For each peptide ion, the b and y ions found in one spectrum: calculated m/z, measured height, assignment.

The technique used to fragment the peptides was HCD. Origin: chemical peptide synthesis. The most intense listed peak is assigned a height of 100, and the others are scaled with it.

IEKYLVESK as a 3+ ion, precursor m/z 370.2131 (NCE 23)
498.274	100.0 [y8(2+)]
433.753	43.9 [y7(2+)]
462.256	38.8 [y4]
738.403	36.8 [y6]
363.187	36.2 [y3]
234.145	33.3 [y2]
575.340	15.0 [y5]
147.113	14.0 [y1]
647.376	12.0 [b5]
534.292	11.9 [b4]
243.134	10.3 [b2]
231.632	6.3 [y4(2+)]
324.192	3.4 [b5(2+)]
373.726	3.2 [b6(2+)]
438.247	2.4 [b7(2+)]
746.445	1.7 [b6]

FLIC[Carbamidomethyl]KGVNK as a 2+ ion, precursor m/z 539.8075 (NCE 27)
818.455	100.0 [y7]
818.459	100.0 [b7]
261.156	67.5 [y2]
261.160	67.5 [b2]
705.371	54.8 [y6]
409.731	45.2 [y7(2+)]
409.733	45.2 [b7(2+)]
466.273	30.8 [y8(2+)]
417.246	13.3 [y4]
147.113	10.7 [y1]
932.502	10.5 [b8]
545.341	9.9 [y5]
931.539	6.5 [y8]
374.244	6.0 [b3]
534.274	3.0 [b4]
353.189	2.6 [y6(2+)]

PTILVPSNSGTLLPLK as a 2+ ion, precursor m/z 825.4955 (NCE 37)
312.192	100.0 [b3]
1126.647	66.0 [y11]
425.276	65.6 [b4]
199.108	53.2 [b2]
357.250	38.6 [y3]
470.334	15.0 [y4]
147.113	10.1 [y1]
1225.715	9.9 [y12]
524.344	7.0 [b5]
1029.594	6.1 [y10]
583.418	5.5 [y5]
260.197	5.0 [y2]
1338.799	4.2 [y13]
909.504	3.8 [b9]
741.487	3.8 [y7]
828.519	3.6 [y8]
684.465	3.0 [y6]
942.562	2.8 [y9]
563.827	1.4 [y11(2+)]

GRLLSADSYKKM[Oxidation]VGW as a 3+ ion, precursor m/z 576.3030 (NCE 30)
713.394	100.0 [b7]
507.758	88.2 [y8(2+)]
262.119	76.2 [y2]
205.097	70.0 [y1]
761.906	32.0 [b14(2+)]
733.395	29.6 [b13(2+)]
800.426	26.2 [b8]
610.343	24.4 [b11(2+)]
598.367	22.4 [b6]
636.317	22.1 [y5]
527.330	20.9 [b5]
764.412	17.8 [y6]
683.861	16.9 [b12(2+)]
963.489	16.7 [b9]
440.298	15.5 [b4]
382.710	14.6 [y6(2+)]
464.241	11.7 [y7(2+)]
565.271	8.4 [y9(2+)]
357.201	7.4 [b7(2+)]
400.717	7.4 [b8(2+)]
214.130	7.3 [b2]
757.390	6.3 [y13(2+)]
361.187	5.8 [y3]
1091.584	5.5 [b10]
644.306	5.2 [y11(2+)]
546.296	4.9 [b10(2+)]
927.476	4.6 [y7]
700.848	3.9 [y12(2+)]
327.214	3.8 [b3]
1014.508	2.9 [y8]
299.687	2.7 [b6(2+)]
1219.679	2.2 [b11]
264.169	2.1 [b5(2+)]
600.790	1.9 [y10(2+)]
482.248	1.7 [b9(2+)]
1129.535	1.7 [y9]

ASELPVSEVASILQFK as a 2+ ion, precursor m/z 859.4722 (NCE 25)
1317.741	100.0 [y12]
659.374	83.6 [y12(2+)]
288.119	55.2 [b3]
401.203	44.2 [b4]
1121.620	22.1 [y10]
715.916	18.4 [y13(2+)]
806.477	16.6 [y7]
735.440	13.6 [y6]
905.545	12.8 [y8]
535.324	12.3 [y4]
1034.588	9.1 [y9]
422.240	9.1 [y3]
597.324	8.3 [b6]
294.181	8.0 [y2]
159.076	6.6 [b2]
1220.688	5.9 [y11]
912.467	5.4 [b9]
813.399	5.1 [b8]
498.256	4.8 [b5]
983.504	4.1 [b10]
648.408	4.1 [y5]
684.356	4.0 [b7]
147.113	2.8 [y1]
1430.825	2.1 [y13]
1296.705	1.4 [b13]
780.438	1.2 [y14(2+)]
1070.536	1.1 [b11]
1183.620	1.1 [b12]
1424.763	0.9 [b14]
823.954	0.5 [y15(2+)]
1571.832	0.3 [b15]
1559.868	0.3 [y14]
561.314	0.2 [y10(2+)]

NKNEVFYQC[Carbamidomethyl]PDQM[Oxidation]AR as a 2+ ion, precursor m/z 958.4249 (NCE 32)
1331.551	100.0 [y10]
1184.482	86.2 [y9]
733.330	85.3 [y6]
243.145	76.7 [b2]
893.360	76.1 [y7]
521.250	58.1 [y4]
1021.419	50.8 [y8]
585.299	45.2 [b5]
486.231	44.8 [b4]
1430.619	39.6 [y11]
357.188	33.9 [b3]
732.367	30.2 [b6]
1673.705	25.9 [y13]
1559.662	25.5 [y12]
175.119	22.0 [y1]
895.431	17.6 [b7]
246.156	12.4 [y2]
1395.600	6.6 [b11]

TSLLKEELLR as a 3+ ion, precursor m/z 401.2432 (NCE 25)
550.837	100.0 [y9(2+)]
507.321	86.8 [y8(2+)]
401.221	61.8 [b7(2+)]
450.779	58.9 [y7(2+)]
394.237	42.9 [y6(2+)]
659.372	25.3 [y5]
189.087	24.3 [b2]
787.467	17.1 [y6]
288.203	10.4 [y2]
175.119	8.6 [y1]
401.287	8.1 [y3]
530.330	6.2 [y4]
900.551	4.2 [y7]